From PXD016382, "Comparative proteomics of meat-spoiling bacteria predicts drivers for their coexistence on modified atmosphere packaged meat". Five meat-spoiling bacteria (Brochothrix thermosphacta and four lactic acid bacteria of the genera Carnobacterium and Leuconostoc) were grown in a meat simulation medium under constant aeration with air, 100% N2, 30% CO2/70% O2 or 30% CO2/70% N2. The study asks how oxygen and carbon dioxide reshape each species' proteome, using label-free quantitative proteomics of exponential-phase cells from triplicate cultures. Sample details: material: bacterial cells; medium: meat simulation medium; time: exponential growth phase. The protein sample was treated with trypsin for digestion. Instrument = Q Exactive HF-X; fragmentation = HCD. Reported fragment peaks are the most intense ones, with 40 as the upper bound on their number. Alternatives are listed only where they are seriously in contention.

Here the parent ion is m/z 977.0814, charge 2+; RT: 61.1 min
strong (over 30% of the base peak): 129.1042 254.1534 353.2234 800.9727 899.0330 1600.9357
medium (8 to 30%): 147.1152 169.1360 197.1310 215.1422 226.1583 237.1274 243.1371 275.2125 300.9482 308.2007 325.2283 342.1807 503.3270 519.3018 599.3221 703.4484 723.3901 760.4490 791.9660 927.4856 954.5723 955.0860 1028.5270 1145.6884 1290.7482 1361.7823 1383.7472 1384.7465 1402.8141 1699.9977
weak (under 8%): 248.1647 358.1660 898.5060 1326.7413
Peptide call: [Carbamidomethyl]-VPVPTGSLTELVTVLDKK
Match probability: 0.85
Close rivals: anything else, 0.15
Mods: carbamidomethylation on the N-terminus; Chemical formula: C88H153N21O28; Calculated monoisotopic mass: 1952.1194 Da; Matched intensity: 75%; Cleavages seen: 9 of 17; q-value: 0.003; Observed mass: 1952.148 Da
Fragment matches: a1 = 129.1042; y1 = 147.1152; PV-28 internal = 169.1360; PV internal = 197.1310; LT internal = 215.1422; a2 = 226.1583; EL internal = 243.1371; b2 = 254.1534; y2 = 275.2125; a3 = 325.2283; b3 = 353.2234; y4 = 503.3270; y6 = 703.4484; y15-18(2+) = 791.9660; y15(2+) = 800.9727; y17(2+) = 899.0330; y10 = 1145.6884; y13 = 1402.8141; y15 = 1600.9357; y16 = 1699.9977